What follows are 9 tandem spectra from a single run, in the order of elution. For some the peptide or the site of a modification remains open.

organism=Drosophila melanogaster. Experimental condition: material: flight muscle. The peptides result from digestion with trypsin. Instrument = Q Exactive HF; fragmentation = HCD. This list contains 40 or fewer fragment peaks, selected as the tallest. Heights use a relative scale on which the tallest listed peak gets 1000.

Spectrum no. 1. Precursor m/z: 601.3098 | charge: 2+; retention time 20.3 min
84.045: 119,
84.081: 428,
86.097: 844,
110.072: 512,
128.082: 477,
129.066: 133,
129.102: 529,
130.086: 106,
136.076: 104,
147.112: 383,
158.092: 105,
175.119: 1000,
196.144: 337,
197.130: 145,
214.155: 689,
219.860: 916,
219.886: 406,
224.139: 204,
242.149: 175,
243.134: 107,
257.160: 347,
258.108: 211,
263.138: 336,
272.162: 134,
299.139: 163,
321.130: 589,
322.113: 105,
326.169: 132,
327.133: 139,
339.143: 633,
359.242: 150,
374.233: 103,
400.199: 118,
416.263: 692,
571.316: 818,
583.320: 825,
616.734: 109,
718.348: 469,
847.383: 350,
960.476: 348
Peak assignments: 86.10 is L/I immonium; 214.16 is a2; 129.10 is y1-H2O; 718.35 is y6; 84.08 is K-NH3 immonium; 147.11 is y1; 847.38 is y7; 960.48 is y8; 224.14 is b2-H2O; 242.15 is b2; 84.05 is E-H2O immonium; 130.09 is y1-NH3
Proposed sequence: QIIESQNQNK (high)
Intensity explained: 32%; Organism: Drosophila melanogaster

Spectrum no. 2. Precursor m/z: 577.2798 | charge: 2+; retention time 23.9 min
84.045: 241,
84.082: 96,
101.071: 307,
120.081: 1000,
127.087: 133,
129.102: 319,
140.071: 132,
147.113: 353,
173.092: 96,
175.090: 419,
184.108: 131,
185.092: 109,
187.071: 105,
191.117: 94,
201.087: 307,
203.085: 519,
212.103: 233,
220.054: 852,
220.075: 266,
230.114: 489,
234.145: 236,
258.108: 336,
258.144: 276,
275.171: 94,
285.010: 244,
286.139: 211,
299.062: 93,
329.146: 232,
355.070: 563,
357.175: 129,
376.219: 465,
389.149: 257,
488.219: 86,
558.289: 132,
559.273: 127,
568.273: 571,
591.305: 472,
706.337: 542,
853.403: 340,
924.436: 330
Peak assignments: nothing assigned
Proposed sequence: none found

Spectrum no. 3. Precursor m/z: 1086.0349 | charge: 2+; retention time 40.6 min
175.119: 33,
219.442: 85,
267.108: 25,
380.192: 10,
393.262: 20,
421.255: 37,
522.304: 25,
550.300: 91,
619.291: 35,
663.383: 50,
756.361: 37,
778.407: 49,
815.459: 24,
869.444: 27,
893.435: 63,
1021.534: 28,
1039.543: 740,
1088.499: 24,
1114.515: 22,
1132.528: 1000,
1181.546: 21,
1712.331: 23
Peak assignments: nothing assigned
Proposed sequence: no peptide assigned

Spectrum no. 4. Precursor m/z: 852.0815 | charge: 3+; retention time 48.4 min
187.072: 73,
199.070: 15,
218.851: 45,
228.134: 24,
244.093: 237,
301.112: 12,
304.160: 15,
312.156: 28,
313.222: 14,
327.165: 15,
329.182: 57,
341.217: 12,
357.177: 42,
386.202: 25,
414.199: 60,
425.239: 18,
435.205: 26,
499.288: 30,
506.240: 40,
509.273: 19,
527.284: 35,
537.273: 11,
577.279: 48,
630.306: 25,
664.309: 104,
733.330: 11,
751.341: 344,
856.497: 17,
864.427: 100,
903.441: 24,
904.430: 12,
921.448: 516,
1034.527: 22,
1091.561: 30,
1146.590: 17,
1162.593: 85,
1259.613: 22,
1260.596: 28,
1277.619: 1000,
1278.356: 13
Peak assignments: nothing assigned
Proposed sequence: no confident match

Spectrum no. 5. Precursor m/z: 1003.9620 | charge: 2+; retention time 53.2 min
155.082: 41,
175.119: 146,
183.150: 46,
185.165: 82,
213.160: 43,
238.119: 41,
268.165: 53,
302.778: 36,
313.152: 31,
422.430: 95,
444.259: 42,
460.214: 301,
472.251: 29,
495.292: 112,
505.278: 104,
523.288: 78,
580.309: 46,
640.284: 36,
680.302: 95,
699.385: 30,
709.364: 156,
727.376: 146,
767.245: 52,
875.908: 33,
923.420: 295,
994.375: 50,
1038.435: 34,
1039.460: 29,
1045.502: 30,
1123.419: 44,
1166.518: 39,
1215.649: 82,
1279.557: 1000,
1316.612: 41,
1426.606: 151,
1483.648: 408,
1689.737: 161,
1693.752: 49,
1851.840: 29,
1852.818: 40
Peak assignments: nothing assigned
Proposed sequence: none found

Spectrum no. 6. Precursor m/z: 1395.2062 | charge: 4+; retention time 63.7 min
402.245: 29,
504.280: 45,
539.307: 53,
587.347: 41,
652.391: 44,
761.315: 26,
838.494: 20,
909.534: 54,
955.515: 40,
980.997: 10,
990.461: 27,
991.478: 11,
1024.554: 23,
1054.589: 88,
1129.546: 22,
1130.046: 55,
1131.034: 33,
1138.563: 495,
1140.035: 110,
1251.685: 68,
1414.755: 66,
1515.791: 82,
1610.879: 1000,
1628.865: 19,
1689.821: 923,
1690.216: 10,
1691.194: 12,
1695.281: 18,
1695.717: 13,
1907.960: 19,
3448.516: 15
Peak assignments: nothing assigned
Proposed sequence: none found

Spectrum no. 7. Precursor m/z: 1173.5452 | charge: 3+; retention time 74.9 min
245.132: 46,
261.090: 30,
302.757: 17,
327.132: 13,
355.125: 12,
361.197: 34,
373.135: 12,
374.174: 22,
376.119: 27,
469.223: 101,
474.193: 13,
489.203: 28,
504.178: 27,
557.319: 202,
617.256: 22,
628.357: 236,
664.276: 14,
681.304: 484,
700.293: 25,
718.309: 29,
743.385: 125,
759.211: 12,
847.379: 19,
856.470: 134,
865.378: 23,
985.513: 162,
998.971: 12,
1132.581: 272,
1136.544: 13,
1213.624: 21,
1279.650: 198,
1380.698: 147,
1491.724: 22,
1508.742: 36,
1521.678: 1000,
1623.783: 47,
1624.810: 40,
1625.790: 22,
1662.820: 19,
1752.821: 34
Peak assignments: nothing assigned
Proposed sequence: none found

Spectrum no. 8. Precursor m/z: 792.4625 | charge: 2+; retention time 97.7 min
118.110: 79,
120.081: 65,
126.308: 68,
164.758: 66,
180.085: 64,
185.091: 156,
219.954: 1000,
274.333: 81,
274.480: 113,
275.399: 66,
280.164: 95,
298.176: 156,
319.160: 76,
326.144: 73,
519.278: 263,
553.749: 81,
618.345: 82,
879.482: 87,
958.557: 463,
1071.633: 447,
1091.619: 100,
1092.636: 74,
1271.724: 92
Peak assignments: nothing assigned
Proposed sequence: unidentified

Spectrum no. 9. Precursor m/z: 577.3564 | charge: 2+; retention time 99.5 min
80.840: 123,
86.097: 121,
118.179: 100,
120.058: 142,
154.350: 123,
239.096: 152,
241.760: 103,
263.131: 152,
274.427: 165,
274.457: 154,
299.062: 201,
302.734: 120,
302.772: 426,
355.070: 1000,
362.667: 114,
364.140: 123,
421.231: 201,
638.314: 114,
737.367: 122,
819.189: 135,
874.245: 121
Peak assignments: 421.23 is y3; 86.10 is L/I immonium
Proposed sequence: LPRPLRKHH (low)